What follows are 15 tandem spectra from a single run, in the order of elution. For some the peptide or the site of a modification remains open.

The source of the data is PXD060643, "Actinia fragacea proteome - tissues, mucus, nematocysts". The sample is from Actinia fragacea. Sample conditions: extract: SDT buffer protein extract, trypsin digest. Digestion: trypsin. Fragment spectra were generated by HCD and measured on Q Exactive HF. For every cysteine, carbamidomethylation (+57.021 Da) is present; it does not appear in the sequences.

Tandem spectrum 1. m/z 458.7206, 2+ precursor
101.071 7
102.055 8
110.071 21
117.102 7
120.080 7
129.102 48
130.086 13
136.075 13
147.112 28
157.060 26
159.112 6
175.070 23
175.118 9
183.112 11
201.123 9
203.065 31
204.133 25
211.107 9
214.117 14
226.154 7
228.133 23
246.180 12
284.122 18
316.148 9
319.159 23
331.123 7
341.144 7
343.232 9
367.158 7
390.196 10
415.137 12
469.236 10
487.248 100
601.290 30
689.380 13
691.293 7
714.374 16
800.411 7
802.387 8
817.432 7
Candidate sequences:
* SDLNPADGK: firm, 99%
Molecular formula: C37H61N11O16; Intensity explained: 63%
Annotated peaks: y1 147.112, y2 204.133, y3 319.159, y4 390.196, y5 487.248, y6 601.290, y7 714.374, b2 203.065, b3 316.148, y1-H2O 129.102, y1-NH3 130.086, y5-H2O 469.236, a2 175.070, internal LN 228.133, internal PAD 284.122, internal PADG 341.144

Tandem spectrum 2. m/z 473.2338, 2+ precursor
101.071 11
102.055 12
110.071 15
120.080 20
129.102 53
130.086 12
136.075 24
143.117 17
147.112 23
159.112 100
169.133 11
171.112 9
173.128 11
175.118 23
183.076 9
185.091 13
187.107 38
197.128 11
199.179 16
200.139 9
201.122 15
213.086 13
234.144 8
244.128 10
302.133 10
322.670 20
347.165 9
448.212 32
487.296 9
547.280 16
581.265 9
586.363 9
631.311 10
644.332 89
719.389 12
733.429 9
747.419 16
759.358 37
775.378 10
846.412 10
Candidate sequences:
* SVDPVTGDR: good, 95%
Molecular formula: C38H64N12O16; Intensity explained: 57%
Annotated peaks: y1 175.118, y3 347.165, y4 448.212, y5 547.280, y6 644.332, y6^2 322.670, y7 759.358, b2 187.107, b3 302.133, a2 159.112, internal PV-CO 169.133, internal VT-CO 173.128, internal DP-CO 185.091, internal PV 197.128, internal VT 201.122, internal DP 213.086

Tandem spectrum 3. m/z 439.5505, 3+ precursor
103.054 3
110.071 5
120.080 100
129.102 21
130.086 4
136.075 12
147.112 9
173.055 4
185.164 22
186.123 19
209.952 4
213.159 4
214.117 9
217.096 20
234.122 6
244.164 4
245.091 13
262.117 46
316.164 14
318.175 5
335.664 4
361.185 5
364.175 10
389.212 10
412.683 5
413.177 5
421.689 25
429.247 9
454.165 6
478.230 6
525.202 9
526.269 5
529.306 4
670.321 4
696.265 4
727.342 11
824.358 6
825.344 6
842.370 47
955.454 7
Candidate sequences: unidentified

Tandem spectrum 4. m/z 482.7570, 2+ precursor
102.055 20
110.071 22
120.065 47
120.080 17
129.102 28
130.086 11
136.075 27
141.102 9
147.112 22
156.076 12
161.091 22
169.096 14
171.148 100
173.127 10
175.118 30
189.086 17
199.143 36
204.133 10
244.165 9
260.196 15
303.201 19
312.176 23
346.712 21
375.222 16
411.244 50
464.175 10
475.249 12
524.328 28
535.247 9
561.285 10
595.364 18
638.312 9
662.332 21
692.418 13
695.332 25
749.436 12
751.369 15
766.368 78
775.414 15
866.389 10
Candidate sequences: none found

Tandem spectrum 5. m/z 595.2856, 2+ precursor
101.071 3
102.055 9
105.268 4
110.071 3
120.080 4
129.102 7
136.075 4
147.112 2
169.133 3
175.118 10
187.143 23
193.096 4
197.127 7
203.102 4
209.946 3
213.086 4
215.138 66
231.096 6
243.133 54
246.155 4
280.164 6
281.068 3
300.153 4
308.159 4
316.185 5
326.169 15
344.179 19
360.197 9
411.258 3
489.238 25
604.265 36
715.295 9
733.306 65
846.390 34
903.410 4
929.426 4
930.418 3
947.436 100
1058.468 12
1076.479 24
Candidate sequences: no reliable match

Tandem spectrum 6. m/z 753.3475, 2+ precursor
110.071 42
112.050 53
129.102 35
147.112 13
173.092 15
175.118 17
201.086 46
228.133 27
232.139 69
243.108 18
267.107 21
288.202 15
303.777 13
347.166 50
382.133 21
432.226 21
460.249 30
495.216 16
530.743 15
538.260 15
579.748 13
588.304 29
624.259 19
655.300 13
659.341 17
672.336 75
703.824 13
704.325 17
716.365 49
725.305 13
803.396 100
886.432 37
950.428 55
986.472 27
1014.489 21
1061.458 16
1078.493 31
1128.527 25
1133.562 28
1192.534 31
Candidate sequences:
* EALNQMSGSQIDGR: good, 90%
Molecular formula: C59H100N20O24S; Intensity explained: 36%
Annotated peaks: y1 175.118, y2 232.139, y3 347.166, y4 460.249, y5 588.304, y9 950.428, y10 1078.493, y11 1192.534, b2 201.086, y10-NH3 1061.458, y10-H2O^2 530.743, b5-H2O 538.260, a2 173.092

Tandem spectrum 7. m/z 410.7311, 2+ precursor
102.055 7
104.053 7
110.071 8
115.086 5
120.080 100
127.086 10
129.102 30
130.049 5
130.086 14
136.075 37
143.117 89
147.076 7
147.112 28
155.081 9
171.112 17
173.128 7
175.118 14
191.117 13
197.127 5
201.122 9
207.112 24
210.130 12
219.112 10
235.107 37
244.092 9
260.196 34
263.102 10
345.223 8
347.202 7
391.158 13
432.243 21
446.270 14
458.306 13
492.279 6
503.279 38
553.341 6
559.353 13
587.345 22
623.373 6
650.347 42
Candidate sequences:
* GLFAGDLK: good, 90%
Molecular formula: C38H61N9O11; Intensity explained: 60%
Annotated peaks: y1 147.112, y2 260.196, y4 432.243, y5 503.279, y6 650.347, b2 171.112, y1-H2O 129.102, y1-NH3 130.086, a2 143.117, internal FA-CO 191.117, internal FA 219.112, internal AGD 244.092, internal FAGD 391.158, imm. F 120.080

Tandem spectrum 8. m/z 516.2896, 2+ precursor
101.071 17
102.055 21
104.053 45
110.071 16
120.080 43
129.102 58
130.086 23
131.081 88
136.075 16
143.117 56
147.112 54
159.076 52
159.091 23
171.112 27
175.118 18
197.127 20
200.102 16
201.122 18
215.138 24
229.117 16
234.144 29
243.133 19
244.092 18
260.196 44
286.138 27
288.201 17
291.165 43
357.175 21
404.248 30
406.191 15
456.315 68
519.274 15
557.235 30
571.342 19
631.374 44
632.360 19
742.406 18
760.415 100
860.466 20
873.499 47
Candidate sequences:
* SAIENLLGSK: firm, 98%
Molecular formula: C44H78N12O16; Intensity explained: 60%
Annotated peaks: y1 147.112, y2 234.144, y3 291.165, y4 404.248, y6 631.374, y7 760.415, y8 873.499, b2 159.076, y1-H2O 129.102, y1-NH3 130.086, y7-H2O 742.406, a2 131.081, internal LG-CO 143.117, internal LG 171.112, internal IE-CO 215.138, internal IE 243.133, internal EN 244.092, internal IEN 357.175, imm. E 102.055

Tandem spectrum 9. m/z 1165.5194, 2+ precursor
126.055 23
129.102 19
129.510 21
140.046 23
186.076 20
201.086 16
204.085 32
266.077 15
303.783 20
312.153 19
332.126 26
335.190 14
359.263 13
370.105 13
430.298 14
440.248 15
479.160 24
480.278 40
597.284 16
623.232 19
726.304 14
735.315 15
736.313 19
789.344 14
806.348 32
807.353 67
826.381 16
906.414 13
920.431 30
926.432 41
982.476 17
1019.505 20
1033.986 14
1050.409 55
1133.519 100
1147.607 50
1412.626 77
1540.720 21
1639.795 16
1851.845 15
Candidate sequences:
* AEMM(+15.99)PDVKPDMSGVTQFDSTK: firm, 98%
Molecular formula: C97H156N24O36S3; Intensity explained: 43%
Annotated peaks: y3 335.190, y5 597.284, y7 826.381, y9 982.476, y13 1412.626, y14 1540.720, y15 1639.795, y17^2 926.432, b2 201.086, b3 332.126, b4 479.160, y1-H2O 129.102, b7-CH4SO 726.304, p-CH4SO^2 1133.519, internal PDV 312.153, internal PDVK 440.248

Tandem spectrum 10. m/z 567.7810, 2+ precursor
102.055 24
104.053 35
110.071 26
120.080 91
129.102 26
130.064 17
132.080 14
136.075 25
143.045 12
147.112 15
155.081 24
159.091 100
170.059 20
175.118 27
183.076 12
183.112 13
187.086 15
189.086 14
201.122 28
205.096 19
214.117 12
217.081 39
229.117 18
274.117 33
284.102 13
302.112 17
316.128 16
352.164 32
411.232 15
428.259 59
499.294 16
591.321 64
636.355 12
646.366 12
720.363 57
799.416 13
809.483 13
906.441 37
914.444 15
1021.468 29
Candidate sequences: not identified

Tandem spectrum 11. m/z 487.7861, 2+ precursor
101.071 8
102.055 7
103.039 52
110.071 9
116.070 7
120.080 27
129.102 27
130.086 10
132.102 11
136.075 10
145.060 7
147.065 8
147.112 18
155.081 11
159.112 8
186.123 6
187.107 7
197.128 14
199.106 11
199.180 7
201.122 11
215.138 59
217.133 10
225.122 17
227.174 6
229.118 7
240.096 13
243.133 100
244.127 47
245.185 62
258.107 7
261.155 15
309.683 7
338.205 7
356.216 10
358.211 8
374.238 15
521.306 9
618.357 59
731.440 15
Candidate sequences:
* SGVLPFLNK: firm, 99%
Molecular formula: C46H75N11O12; Intensity explained: 35%
Annotated peaks: y1 147.112, y2 261.155, y3 374.238, y4 521.306, y5 618.357, y5^2 309.683, y6 731.440, b2 145.060, b3 244.127, y1-H2O 129.102, y1-NH3 130.086, internal LPF 358.211, imm. F 120.080

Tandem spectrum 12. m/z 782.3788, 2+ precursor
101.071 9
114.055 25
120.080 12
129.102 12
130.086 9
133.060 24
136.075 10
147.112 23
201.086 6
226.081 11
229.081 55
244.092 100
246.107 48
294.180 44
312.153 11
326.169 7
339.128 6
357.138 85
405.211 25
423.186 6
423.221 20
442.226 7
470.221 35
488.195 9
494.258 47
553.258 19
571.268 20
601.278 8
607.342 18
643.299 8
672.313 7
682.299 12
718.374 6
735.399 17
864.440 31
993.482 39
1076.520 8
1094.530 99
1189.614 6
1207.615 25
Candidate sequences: not identified

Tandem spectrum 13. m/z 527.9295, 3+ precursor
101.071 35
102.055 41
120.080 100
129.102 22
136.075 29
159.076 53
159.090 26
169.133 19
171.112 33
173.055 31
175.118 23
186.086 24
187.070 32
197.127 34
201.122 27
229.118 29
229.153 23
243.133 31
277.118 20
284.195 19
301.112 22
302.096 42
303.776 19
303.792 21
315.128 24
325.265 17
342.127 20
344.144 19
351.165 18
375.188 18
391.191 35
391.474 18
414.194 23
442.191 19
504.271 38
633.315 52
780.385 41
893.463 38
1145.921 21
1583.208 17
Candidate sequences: no confident match

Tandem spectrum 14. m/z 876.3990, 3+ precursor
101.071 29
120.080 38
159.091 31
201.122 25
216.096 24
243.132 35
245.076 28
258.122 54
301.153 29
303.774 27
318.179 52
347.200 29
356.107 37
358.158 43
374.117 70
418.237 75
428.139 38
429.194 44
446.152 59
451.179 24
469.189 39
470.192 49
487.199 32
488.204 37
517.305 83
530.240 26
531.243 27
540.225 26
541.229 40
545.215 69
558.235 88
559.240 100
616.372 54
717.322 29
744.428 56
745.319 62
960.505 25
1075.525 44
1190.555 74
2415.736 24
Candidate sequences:
* DDSQVITSDFESLDDDTQVVATAR: good, 90%
Molecular formula: C108H171N29O47; Intensity explained: 39%
Annotated peaks: y3 347.200, y4 418.237, y5 517.305, y6 616.372, y7 744.428, y9 960.505, y10 1075.525, y11 1190.555, b4 446.152, b5 545.215, b4-H2O 428.139, internal TSDF 451.179, imm. Q 101.071, imm. F 120.080

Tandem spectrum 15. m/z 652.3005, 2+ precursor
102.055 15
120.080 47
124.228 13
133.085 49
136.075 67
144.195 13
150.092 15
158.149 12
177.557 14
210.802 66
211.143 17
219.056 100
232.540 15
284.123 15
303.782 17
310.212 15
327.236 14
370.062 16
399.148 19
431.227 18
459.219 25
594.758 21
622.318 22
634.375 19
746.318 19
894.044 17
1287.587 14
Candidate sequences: unassigned